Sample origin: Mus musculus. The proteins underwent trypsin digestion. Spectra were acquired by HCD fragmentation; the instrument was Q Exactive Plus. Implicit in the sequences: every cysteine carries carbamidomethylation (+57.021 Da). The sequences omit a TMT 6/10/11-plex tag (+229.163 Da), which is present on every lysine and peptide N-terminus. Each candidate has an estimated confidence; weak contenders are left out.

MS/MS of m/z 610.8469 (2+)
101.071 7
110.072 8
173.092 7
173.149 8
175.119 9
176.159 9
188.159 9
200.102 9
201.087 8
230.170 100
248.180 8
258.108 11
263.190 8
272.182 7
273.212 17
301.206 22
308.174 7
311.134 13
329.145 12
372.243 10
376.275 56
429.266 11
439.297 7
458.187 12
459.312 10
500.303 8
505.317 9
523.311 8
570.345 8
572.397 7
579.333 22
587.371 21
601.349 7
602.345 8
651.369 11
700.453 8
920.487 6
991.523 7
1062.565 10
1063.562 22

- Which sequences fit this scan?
  AAGASEEK (98%)

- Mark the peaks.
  {"int(AGA)": 200.102, "intact tag": 230.170, "a1+": 273.212, "b1+": 301.206, "b2+": 372.243, "y1+": 376.275, "b3+": 429.266, "b4+": 500.303, "y2+": 505.317, "y7+": 920.487}

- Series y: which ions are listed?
  y1, y2 and y7.

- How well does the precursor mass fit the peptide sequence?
  The computed m/z is 610.8480; the error is therefore -1.8 ppm.